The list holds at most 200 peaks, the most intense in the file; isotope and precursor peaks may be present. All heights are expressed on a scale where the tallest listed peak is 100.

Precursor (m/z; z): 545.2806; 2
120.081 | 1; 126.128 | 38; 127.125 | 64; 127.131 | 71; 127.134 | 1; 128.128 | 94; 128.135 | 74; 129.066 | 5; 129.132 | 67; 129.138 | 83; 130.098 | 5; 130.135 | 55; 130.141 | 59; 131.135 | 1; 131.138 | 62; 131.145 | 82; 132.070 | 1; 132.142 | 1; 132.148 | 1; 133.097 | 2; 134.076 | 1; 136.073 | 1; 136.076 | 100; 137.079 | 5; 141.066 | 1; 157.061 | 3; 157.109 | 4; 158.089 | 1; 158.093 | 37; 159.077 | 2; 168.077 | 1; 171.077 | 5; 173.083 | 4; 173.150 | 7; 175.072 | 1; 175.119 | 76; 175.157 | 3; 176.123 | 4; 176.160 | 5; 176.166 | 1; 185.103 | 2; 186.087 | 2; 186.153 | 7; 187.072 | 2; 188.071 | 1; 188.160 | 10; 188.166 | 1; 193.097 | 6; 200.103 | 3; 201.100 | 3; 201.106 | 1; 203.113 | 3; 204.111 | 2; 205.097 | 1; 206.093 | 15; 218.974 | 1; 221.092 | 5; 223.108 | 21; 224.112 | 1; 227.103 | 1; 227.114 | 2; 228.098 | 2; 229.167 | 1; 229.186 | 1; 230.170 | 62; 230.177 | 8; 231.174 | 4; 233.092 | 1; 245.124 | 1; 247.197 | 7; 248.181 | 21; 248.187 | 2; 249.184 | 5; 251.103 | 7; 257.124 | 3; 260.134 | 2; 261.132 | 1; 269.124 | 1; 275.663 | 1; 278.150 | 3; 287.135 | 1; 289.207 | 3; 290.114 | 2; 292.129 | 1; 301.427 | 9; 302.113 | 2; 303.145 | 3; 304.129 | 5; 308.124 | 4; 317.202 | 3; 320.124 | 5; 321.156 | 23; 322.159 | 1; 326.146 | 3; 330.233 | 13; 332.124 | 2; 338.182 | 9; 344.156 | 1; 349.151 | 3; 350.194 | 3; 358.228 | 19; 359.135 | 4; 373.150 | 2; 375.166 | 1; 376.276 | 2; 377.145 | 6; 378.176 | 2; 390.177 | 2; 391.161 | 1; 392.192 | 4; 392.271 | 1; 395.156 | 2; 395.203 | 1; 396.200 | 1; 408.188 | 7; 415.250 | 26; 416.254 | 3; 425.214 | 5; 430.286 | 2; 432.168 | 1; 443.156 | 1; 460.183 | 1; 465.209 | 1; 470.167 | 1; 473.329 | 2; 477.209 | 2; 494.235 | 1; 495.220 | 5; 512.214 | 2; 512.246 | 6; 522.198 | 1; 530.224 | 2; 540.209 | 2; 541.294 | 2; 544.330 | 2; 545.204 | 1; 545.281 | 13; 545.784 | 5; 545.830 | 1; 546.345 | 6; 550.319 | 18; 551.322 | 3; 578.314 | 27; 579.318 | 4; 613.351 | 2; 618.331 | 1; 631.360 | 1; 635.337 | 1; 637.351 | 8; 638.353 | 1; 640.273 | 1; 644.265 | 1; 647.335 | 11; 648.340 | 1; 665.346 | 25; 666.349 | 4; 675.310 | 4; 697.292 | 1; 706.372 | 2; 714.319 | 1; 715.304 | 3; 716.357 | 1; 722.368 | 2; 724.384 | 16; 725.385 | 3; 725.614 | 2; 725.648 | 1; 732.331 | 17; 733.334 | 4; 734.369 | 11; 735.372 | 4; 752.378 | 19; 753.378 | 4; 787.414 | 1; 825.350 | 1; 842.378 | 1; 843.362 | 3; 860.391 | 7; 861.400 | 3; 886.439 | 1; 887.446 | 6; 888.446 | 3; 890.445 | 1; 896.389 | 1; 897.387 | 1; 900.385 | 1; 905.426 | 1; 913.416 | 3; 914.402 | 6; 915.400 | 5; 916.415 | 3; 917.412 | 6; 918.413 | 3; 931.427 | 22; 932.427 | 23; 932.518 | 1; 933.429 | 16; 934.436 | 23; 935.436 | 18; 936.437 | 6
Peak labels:
- reporter, 126.128
- reporter, 127.125
- reporter, 127.131
- reporter, 127.134
- reporter, 128.128
- reporter, 128.135
- reporter, 129.132
- reporter, 129.138
- reporter, 130.135
- reporter, 130.141
- reporter, 131.135
- reporter, 131.138
- reporter, 131.145
- reporter M+1, 132.142
- reporter M+1, 132.148
- Imm-Y, 136.076
- Imm-Y M+1, 137.079
- internal SS-H2O, 157.061
- y(1)-H2O, 157.109
- y(1)-NH3, 158.093
- internal SS, 175.072
- y(1), 175.119
- y(1) M+1, 176.123
- internal GY-CO, 193.097
- internal GY, 221.092
- internal YS-CO, 223.108
- internal YS-CO M+1, 224.112
- cleaved tag, 230.170
- cleaved tag M+1, 231.174
- internal YS-H2O, 233.092
- internal YS, 251.103
- internal GYS-H2O, 290.114
- internal GYS, 308.124
- y(2)-NH3, 321.156
- y(2)-NH3 M+1, 322.159
- a(1), 330.233
- y(2), 338.182
- b(1), 358.228
- internal GYSS, 395.156
- y(3)-NH3, 408.188
- b(2), 415.250
- b(2) M+1, 416.254
- y(3), 425.214
- y(4)-H2O, 494.235
- y(4)-NH3, 495.220
- y(4), 512.246
- precursor²⁺, 545.281
- precursor²⁺ M+1, 545.784
- a(3), 550.319
- a(3) M+1, 551.322
- b(3), 578.314
- b(3) M+1, 579.318
- a(4), 637.351
- a(4) M+1, 638.353
- b(4)-H2O, 647.335
- b(4)-H2O M+1, 648.340
- b(4), 665.346
- b(4) M+1, 666.349
- y(5), 675.310
- y(6)-H2O, 714.319
- y(6)-NH3, 715.304
- a(5), 724.384
- a(5) M+1, 725.385
- y(6), 732.331
- y(6) M+1, 733.334
- b(5)-H2O, 734.369
- b(5)-H2O M+1, 735.372
- b(5), 752.378
- b(5) M+1, 753.378
Top candidate: [TMT6plex]-QGYSSYR
Confidence in the match: near certain
Alternatives: none found
PTMs: a TMT 6/10/11-plex tag on the N-terminus
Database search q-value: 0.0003
Protein's organism: Mus musculus
Precursor neutral mass: 1088.547 Da
Residues whose order the peaks leave open: none

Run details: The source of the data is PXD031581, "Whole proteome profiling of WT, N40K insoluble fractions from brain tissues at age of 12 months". Species: Mus musculus. Experimental condition: run type: fraction series; material: hippocampus; time: 12 months of age; extract: RIPA-insoluble fraction (8 M urea, 2% SDS); tmt mix: wild type and N40K transgenic; fraction: 32. The proteins were cleaved with trypsin. Which instrument and fragmentation? Q Exactive HF and HCD.